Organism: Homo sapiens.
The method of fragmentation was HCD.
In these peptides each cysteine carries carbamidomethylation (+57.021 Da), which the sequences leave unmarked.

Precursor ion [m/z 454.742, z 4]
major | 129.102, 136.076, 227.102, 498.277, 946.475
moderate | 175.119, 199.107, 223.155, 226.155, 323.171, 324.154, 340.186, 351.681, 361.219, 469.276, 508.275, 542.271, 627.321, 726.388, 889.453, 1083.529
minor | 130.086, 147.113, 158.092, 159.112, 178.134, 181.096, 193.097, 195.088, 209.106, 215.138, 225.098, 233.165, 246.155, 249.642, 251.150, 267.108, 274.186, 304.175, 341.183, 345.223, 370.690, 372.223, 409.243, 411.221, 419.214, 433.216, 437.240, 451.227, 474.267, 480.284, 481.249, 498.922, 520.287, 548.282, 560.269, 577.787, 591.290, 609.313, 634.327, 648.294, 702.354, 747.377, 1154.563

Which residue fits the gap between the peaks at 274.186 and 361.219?
A difference of 87.033 is observed; it matches serine (S), residue mass 87.032.

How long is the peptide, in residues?
16 residues.

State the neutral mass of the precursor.
The calculation (m/z − 1.00728) × 4 returns 1814.939 Da.

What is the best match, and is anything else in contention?
PKPPEIAHGYVEHSVR
How sure: almost certain
Could also be: none in contention

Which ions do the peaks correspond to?
y8 = 946.475 | y4 = 498.277 | Y immonium = 136.076 | internal-PE = 227.102 | y5 = 627.321 | y1 = 175.119 | y6 = 726.388 | y3 = 361.219 | y9++ = 542.271 | internal-PE-CO = 199.107 | internal-PPEIA = 508.275 | y7 = 889.453 | y9 = 1083.529 | internal-PEI = 340.186 | internal-PPE = 324.154 | b2 = 226.155 | y10 = 1154.563 | y13++ = 747.377 | internal-PEIA = 411.221 | internal-HG = 195.088 | internal-PPEI = 437.240 | y4++ = 249.642 | y1-NH3 = 158.092 | y4-NH3 = 481.249 | y5-H2O = 609.313 | y2 = 274.186 | internal-EH = 267.108 | internal-PEIAH = 548.282 | internal-HS = 225.098 | y11++ = 634.327 | internal-EIAH = 451.227 | y10++ = 577.787

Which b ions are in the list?
b2.